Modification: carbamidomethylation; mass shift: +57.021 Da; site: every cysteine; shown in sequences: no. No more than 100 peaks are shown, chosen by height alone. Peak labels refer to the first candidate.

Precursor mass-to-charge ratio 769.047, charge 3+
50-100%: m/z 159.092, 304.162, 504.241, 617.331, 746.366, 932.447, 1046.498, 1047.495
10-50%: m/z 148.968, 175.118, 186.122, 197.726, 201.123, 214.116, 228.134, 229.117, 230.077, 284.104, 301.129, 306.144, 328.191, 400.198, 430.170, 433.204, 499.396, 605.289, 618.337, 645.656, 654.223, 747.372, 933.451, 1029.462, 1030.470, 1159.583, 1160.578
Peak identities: 175.12 (y1) | 304.16 (y2) | 433.20 (y3) | 504.24 (y4) | 617.33 (y5) | 746.37 (y6) | 932.45 (y7) | 1046.50 (y8) | 1159.58 (y9) | 306.14 (b3) | 1029.46 (b9-18) | 228.13 (int NI) | 230.08 (int DN) | 301.13 (int WN) | 400.20 (int WNV) | 430.17 (int NWE) | 159.09 (imm W) | 618.34 (y5 M+1) | 747.37 (y6 M+1) | 933.45 (y7 M+1) | 1030.47 (b9-18 M+1) | 1047.50 (y8 M+1) | 1160.58 (y9 M+1)
Best candidate: AAYVDNIWNVINWEIAEER [0.99]
Modified residues: none | Theoretical neutral mass: 2304.1175 Da | Bonds covered: 10 of 18 | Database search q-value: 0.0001 | Source protein: Superoxide dismutase (MMYC01_204410, A0A175W4W0) | Location: 210-228 | Species: Madurella mycetomatis

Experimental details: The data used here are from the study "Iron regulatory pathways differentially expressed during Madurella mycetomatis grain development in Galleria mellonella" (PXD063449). Origin (species): Madurella mycetomatis. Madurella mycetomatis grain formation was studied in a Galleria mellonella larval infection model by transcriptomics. Sample details: strain: MM55; material: mycelia; treatment: iron limitation; time: 7 days; medium: iron-deplete yeast nitrogen base with glucose and glutamine, pH 6.5; extract: SDS lysate, FASP tryptic digest. Proteins were proteolysed with trypsin. Instrument used: Q Exactive. Fragmentation used: HCD.